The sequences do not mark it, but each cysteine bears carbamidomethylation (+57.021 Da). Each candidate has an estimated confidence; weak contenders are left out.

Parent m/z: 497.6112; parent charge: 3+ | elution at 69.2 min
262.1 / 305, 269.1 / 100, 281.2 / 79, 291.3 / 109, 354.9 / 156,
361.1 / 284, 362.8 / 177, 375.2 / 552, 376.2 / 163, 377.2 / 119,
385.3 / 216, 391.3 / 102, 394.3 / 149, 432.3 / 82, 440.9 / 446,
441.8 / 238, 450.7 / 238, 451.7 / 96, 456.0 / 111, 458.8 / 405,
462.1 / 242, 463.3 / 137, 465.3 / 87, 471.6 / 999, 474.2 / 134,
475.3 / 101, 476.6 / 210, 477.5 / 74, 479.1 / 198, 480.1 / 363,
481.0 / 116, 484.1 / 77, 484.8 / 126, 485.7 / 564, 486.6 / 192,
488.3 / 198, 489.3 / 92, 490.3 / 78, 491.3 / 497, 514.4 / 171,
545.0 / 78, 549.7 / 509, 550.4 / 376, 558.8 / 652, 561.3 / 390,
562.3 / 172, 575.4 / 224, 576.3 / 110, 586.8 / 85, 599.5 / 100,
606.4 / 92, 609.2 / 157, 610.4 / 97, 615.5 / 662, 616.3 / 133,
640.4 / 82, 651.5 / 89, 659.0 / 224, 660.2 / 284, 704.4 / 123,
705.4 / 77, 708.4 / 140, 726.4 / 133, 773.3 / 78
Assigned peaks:
- 615.5: b11 2+
- 558.8: b10 2+
- 375.2: y3
- 458.8: b8 2+
- 262.1: y2
- 659.0: b12 2+ or y12-H2O 2+
- 575.4: y5
- 488.3: y4
- 376.2: y3 iso1
- 394.3: b7 2+
- 704.4: y6
- 576.3: y5 iso1
Sequences that fit:
1) RSLTESLESILSR: 0.99
PTMs: none
Backbone bonds with an ion: 5 of 12
Neutral mass: 1489.812 Da
Residues the ladder does not order: R1-L7, S12-R13

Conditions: The sample was digested using trypsin. Fragmentation technique: CID. Fragment m/z values are accurate only to about 0.5.